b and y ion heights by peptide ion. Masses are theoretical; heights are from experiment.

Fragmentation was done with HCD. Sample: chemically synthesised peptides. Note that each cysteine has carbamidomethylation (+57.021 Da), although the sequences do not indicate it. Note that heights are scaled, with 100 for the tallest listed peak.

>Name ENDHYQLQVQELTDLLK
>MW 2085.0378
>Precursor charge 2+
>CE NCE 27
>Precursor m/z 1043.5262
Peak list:
147.113 = 41 [y1]
260.197 = 63 [y2]
373.281 = 60 [y3]
488.308 = 33 [y4]
496.179 = 91 [b4]
564.259 = 9 [b9++]
589.356 = 57 [y5]
628.289 = 16 [b10++]
659.242 = 100 [b5]
692.810 = 38 [b11++]
702.440 = 35 [y6]
749.352 = 19 [b12++]
787.301 = 97 [b6]
799.876 = 14 [b13++]
831.482 = 33 [y7]
857.389 = 45 [b14++]
864.470 = 99 [y14++]
900.385 = 82 [b7]
913.931 = 23 [b15++]
921.983 = 37 [y15++]
959.541 = 67 [y8]
970.473 = 20 [b16++]
979.005 = 12 [y16++]
1028.443 = 68 [b8]
1058.609 = 68 [y9]
1127.512 = 77 [b9]
1186.668 = 94 [y10]
1255.570 = 32 [b10]
1299.752 = 84 [y11]
1384.613 = 30 [b11]
1427.810 = 81 [y12]
1497.697 = 25 [b12]
1590.874 = 52 [y13]
1713.771 = 27 [b14]
1826.856 = 14 [b15]

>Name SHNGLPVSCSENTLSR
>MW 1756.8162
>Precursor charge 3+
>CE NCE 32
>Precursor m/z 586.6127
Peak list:
175.119 = 12 [y1]
225.098 = 18 [b2]
255.127 = 2 [b5++]
262.151 = 21 [y2]
303.653 = 51 [b6++]
339.141 = 4 [b3]
353.188 = 7 [b7++]
375.235 = 15 [y3]
396.163 = 15 [b4]
396.704 = 8 [b8++]
476.283 = 18 [y4]
483.719 = 6 [y8++]
509.247 = 100 [b5]
527.235 = 3 [y9++]
590.326 = 45 [y5]
606.299 = 10 [b6]
625.296 = 6 [y11++]
705.368 = 28 [b7]
719.368 = 30 [y6]
792.400 = 7 [b8]
806.400 = 65 [y7]
952.431 = 2 [b9]
966.431 = 23 [y8]
1039.463 = 1 [b10]
1053.463 = 39 [y9]
1152.531 = 2 [y10]

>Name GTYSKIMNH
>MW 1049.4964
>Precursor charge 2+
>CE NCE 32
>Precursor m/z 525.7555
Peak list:
156.077 = 100 [y1]
159.076 = 10 [b2]
270.120 = 16 [y2]
321.673 = 3 [y5++]
365.189 = 7 [y6++]
401.160 = 18 [y3]
409.172 = 6 [b4]
446.721 = 24 [y7++]
497.245 = 6 [y8++]
514.244 = 21 [y4]
537.267 = 2 [b5]
642.339 = 16 [y5]
650.351 = 7 [b6]
729.371 = 32 [y6]
781.391 = 5 [b7]
892.435 = 15 [y7]
895.434 = 5 [b8]

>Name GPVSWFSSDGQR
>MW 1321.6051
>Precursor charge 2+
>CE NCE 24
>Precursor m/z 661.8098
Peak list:
155.081 = 30 [b2]
175.119 = 4 [y1]
254.150 = 29 [b3]
341.182 = 20 [b4]
360.199 = 14 [y3]
475.226 = 7 [y4]
491.723 = 2 [y8++]
527.261 = 16 [b5]
535.239 = 3 [y9++]
562.258 = 17 [y5]
584.773 = 2 [y10++]
633.299 = 7 [y11++]
649.290 = 61 [y6]
674.330 = 11 [b6]
761.362 = 3 [b7]
796.358 = 100 [y7]
963.421 = 3 [b9]
982.438 = 46 [y8]
1069.470 = 83 [y9]
1168.538 = 11 [y10]

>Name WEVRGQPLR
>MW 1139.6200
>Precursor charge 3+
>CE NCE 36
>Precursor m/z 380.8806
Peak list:
175.119 = 100 [y1]
193.132 = 7 [y3++]
288.203 = 14 [y2]
363.722 = 9 [y6++]
385.256 = 57 [y3]
413.256 = 94 [y7++]
477.778 = 81 [y8++]
513.314 = 5 [y4]
570.336 = 70 [y5]

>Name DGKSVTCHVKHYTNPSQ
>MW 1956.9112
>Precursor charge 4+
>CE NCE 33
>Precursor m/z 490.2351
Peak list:
147.076 = 100 [y1]
173.056 = 2 [b2]
234.108 = 8 [y2]
301.151 = 3 [b3]
331.161 = 4 [y3]
388.183 = 5 [b4]
417.208 = 2 [b11+++]
443.198 = 11 [b8++]
445.204 = 3 [y4]
471.563 = 2 [b12+++]
487.251 = 5 [b5]
492.732 = 4 [b9++]
505.245 = 15 [b13+++]
543.260 = 64 [b14+++]
546.252 = 1 [y5]
556.779 = 3 [b10++]
575.611 = 9 [b15+++]
588.299 = 3 [b6]
604.621 = 4 [b16+++]
625.309 = 2 [b11++]
706.841 = 5 [b12++]
757.364 = 8 [b13++]
814.386 = 18 [b14++]
885.388 = 2 [b8]
984.457 = 1 [b9]

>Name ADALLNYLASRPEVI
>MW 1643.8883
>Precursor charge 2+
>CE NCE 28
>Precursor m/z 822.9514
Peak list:
187.071 = 7 [b2]
231.170 = 7 [y2]
258.108 = 71 [b3]
371.193 = 56 [b4]
457.266 = 39 [y4]
484.277 = 27 [b5]
594.822 = 2 [b11++]
598.320 = 10 [b6]
613.367 = 26 [y5]
637.859 = 1 [y11++]
700.399 = 55 [y6]
707.870 = 2 [b13++]
757.404 = 4 [b14++]
761.383 = 21 [b7]
771.436 = 88 [y7]
874.467 = 7 [b8]
884.520 = 85 [y8]
945.504 = 4 [b9]
1032.536 = 2 [b10]
1047.583 = 53 [y9]
1161.626 = 100 [y10]
1188.637 = 45 [b11]
1274.710 = 45 [y11]
1285.690 = 2 [b12]
1387.794 = 3 [y12]
1414.733 = 4 [b13]

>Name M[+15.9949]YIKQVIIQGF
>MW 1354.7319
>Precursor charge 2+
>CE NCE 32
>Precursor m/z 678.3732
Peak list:
166.086 = 79 [y1]
223.108 = 33 [y2]
311.106 = 28 [b2]
340.675 = 5 [b5++]
351.166 = 24 [y3]
390.210 = 14 [b6++]
424.190 = 50 [b3]
446.752 = 8 [b7++]
464.250 = 6 [y4]
503.294 = 2 [b8++]
552.285 = 6 [b4]
595.834 = 3 [b10++]
680.344 = 35 [b5]
779.412 = 100 [b6]
892.496 = 96 [b7]
932.556 = 4 [y8]
1005.580 = 24 [b8]
1045.641 = 2 [y9]

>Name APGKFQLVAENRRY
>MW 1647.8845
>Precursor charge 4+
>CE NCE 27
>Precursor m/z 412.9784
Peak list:
169.097 = 5 [b2]
354.214 = 1 [b4]
404.707 = 3 [y6++]
454.241 = 2 [y7++]
475.265 = 6 [y11+++]
494.272 = 20 [y12+++]
501.282 = 2 [b5]
510.783 = 1 [y8++]
521.290 = 6 [b10++]
526.623 = 100 [y13+++]
574.812 = 32 [y9++]
648.346 = 58 [y10++]
712.394 = 9 [y11++]
740.905 = 29 [y12++]

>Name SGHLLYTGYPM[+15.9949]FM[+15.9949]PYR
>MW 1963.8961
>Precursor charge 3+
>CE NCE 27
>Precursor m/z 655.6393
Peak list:
175.119 = 3 [y1]
282.120 = 4 [b3]
395.204 = 6 [b4]
415.214 = 2 [b8++]
435.235 = 14 [y3]
487.217 = 100 [y7++]
508.288 = 9 [b5]
568.749 = 3 [y8++]
582.270 = 4 [y4]
671.351 = 7 [b6]
729.339 = 14 [y5]
772.399 = 3 [b7]
829.420 = 26 [b8]
876.374 = 7 [y6]
973.427 = 33 [y7]
992.484 = 27 [b9]

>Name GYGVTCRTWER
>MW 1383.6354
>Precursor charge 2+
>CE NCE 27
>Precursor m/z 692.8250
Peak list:
175.119 = 100 [y1]
221.092 = 11 [b2]
278.114 = 27 [b3]
304.162 = 6 [y2]
377.182 = 6 [b4]
454.214 = 3 [y6++]
478.230 = 5 [b5]
490.241 = 10 [y3]
504.738 = 4 [y7++]
554.272 = 4 [y8++]
582.783 = 10 [y9++]
591.289 = 15 [y4]
605.769 = 5 [b10++]
794.361 = 8 [b7]
895.409 = 5 [b8]
1008.468 = 4 [y7]
1081.488 = 5 [b9]
1210.531 = 59 [b10]

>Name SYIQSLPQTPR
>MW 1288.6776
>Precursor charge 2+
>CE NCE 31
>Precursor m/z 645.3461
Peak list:
175.119 = 1 [y1]
251.103 = 42 [b2]
272.172 = 8 [y2]
299.669 = 6 [y5++]
364.187 = 9 [b3]
373.219 = 4 [y3]
463.756 = 2 [y8++]
492.245 = 2 [b4]
501.278 = 2 [y4]
579.277 = 3 [b5]
598.331 = 100 [y5]
711.415 = 17 [y6]
798.447 = 64 [y7]
926.505 = 49 [y8]
1039.589 = 12 [y9]

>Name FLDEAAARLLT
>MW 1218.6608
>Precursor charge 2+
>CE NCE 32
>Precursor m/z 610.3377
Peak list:
120.066 = 5 [y1]
261.160 = 19 [b2]
376.187 = 14 [b3]
437.725 = 9 [b8++]
480.261 = 3 [y9++]
502.335 = 6 [y4]
505.229 = 2 [b4]
573.372 = 12 [y5]
576.266 = 1 [b5]
644.409 = 28 [y6]
715.446 = 35 [y7]
844.489 = 26 [y8]
874.442 = 7 [b8]
959.516 = 100 [y9]
987.526 = 11 [b9]
1072.600 = 11 [y10]
1100.610 = 2 [b10]

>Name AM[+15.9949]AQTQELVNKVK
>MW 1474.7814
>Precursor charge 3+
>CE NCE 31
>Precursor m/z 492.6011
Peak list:
147.113 = 30 [y1]
219.080 = 33 [b2]
246.181 = 11 [y2]
290.117 = 11 [b3]
294.197 = 5 [y5++]
350.739 = 9 [y6++]
374.276 = 8 [y3]
415.261 = 2 [y7++]
418.175 = 13 [b4]
479.290 = 3 [y8++]
488.319 = 56 [y4]
529.814 = 27 [y9++]
587.388 = 69 [y5]
593.843 = 14 [y10++]
629.362 = 100 [y11++]
647.282 = 4 [b6]
700.472 = 41 [y6]
702.879 = 16 [y12++]
829.514 = 39 [y7]
889.408 = 3 [b8]
957.573 = 9 [y8]
1058.620 = 27 [y9]